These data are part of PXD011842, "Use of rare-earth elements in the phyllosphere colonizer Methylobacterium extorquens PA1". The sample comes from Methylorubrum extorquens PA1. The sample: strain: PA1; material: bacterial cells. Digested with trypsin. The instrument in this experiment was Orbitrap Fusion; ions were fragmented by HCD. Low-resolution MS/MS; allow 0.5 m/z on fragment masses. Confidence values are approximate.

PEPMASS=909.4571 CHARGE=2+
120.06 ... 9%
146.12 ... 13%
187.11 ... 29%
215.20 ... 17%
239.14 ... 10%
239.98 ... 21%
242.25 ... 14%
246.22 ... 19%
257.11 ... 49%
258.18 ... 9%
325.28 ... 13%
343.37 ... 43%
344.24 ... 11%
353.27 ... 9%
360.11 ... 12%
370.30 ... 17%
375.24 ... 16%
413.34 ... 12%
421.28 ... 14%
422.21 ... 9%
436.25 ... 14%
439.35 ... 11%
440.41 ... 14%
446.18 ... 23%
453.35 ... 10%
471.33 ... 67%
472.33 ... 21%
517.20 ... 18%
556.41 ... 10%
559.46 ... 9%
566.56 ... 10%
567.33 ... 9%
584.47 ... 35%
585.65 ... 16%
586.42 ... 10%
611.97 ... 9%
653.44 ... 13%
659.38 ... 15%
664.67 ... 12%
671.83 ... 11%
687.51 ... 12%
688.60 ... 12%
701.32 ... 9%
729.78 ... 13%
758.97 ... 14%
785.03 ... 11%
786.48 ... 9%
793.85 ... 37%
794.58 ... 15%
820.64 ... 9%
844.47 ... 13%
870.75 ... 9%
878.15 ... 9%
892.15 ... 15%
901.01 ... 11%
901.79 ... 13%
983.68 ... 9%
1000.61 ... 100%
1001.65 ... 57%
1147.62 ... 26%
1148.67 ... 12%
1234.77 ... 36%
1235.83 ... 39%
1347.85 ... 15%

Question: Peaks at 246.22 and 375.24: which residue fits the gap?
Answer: Difference 129.02, in line with glutamate (E) (residue mass 129.04).

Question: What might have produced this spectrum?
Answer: TIQQISFPDEAAAAEAR [almost certain]

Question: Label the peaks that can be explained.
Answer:
120.06 Imm-F
187.11 a2
215.20 b2
246.22 y2
325.28 b3-H2O
343.37 b3
375.24 y3
446.18 y4
453.35 b4-H2O
471.33 b4
472.33 b4 M+1
517.20 y5
556.41 a5
584.47 b5
585.65 b5 M+1
653.44 b6-H2O
659.38 y7
1000.61 y10
1001.65 y10 M+1
1147.62 y11
1148.67 y11 M+1
1234.77 y12
1347.85 y13